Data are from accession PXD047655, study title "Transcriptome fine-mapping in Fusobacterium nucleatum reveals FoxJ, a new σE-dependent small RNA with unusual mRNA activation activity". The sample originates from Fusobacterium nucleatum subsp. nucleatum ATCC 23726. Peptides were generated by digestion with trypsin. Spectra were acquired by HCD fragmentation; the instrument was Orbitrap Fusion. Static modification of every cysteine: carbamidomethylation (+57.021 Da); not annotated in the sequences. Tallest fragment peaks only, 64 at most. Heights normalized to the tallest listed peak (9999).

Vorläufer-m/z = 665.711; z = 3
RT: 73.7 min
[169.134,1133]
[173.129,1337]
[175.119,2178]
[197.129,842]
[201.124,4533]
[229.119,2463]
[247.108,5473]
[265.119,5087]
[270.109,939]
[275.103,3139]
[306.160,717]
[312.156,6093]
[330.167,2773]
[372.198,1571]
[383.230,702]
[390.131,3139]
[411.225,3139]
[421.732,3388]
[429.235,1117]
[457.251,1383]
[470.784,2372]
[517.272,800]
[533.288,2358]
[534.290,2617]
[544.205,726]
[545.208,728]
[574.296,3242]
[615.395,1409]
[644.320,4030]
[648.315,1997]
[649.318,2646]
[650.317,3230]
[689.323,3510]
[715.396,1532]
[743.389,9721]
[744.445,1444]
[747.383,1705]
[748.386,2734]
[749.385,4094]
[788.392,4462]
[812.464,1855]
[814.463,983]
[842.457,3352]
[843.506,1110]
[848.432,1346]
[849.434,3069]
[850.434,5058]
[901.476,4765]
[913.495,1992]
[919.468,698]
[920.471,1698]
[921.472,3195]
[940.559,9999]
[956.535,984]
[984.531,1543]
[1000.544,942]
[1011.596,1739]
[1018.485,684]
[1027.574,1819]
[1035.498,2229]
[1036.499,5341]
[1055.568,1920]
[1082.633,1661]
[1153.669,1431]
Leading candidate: RMEVGAVVAAAPVENVVRK, confident
PTMs: none | Formula: C86H151N27O25S | Theoretical neutral mass: 1994.1095 Da | Protein match: Phosphoribosylformylglycinamidine synthase (purL, D5RA32) | Species: Fusobacterium nucleatum
Peak assignments: y5 at 615.395; y6 at 744.445; y7 at 843.506; y8 at 940.559; y8(2+) at 470.784; y9 at 1011.596; y10 at 1082.633; y11 at 1153.669; b6 at 644.320; b7 at 743.389; b7(2+) at 372.198; b8 at 842.457; b8(2+) at 421.732; b9 at 913.495; b9(2+) at 457.251; b10 at 984.531; b11 at 1055.568; a7 at 715.396; a8 at 814.463; a10 at 956.535; a11 at 1027.574